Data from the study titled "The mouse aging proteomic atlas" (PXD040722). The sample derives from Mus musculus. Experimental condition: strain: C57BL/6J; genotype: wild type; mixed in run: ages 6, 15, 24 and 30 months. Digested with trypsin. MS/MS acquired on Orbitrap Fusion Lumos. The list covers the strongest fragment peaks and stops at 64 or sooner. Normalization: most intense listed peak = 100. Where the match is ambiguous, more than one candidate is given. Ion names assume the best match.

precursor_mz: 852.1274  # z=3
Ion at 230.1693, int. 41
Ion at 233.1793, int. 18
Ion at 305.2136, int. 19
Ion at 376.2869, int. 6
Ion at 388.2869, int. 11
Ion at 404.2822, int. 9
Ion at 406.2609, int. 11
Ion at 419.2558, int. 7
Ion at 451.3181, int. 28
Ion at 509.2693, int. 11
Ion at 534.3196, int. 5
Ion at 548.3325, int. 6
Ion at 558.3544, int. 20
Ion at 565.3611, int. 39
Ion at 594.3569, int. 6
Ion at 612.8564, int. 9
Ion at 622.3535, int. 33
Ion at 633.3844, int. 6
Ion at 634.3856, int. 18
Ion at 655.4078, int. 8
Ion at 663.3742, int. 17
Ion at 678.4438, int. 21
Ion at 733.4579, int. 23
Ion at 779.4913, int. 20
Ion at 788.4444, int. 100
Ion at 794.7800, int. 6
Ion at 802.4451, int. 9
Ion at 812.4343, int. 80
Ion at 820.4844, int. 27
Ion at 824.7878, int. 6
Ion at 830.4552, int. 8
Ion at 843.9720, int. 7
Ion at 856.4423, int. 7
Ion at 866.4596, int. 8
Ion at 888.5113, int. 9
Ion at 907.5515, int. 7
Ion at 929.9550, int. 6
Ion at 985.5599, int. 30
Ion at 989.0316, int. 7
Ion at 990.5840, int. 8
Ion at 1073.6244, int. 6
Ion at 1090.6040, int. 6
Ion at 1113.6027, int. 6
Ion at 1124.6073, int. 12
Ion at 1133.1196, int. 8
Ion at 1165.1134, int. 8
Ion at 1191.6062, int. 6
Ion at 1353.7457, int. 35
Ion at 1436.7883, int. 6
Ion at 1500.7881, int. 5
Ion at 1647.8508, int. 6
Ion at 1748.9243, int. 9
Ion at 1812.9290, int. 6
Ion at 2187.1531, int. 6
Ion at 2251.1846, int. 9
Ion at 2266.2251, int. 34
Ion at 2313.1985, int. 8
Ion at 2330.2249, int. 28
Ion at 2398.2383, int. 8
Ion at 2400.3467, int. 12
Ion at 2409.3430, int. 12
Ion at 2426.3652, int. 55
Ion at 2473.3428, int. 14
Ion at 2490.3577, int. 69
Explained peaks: y1 = 451.3181; y2 = 565.3611; y3 = 678.4438; y4 = 779.4913; y5 = 907.5515; b1 = 406.2609; b2 = 534.3196; b4++ = 548.3325; b5++ = 612.8564; b6 = 1353.7457; b7 = 1500.7881; y6-CH4SO = 990.5840; b7-CH4SO = 1436.7883; b10-CH4SO = 1812.9290; b10-H2O++ = 929.9550; cleaved tag = 305.2136
Sequences that fit:
- [+304.2071]-TQEK[+304.2071]EEM[+15.9949]M[+15.9949]QTLNK[+304.2071] [near certain, 99%]
PTMs: a TMTpro tag on the N-terminus, a TMTpro tag on K4, oxidation on M7, oxidation on M8 and a TMTpro tag on K13
Formula: C89[13C]21H187N21[15N]6O36S2
Monoisotopic mass: 2553.3600 Da
Precursor error: +0.1 ppm
Intensity explained: 21%
Protein match: Disheveled-associated activator of morphogenesis 1 (Daam1, Q8BPM0)
Measured neutral mass: 2553.360 Da
Order not fixed by the main ion series: E3-K4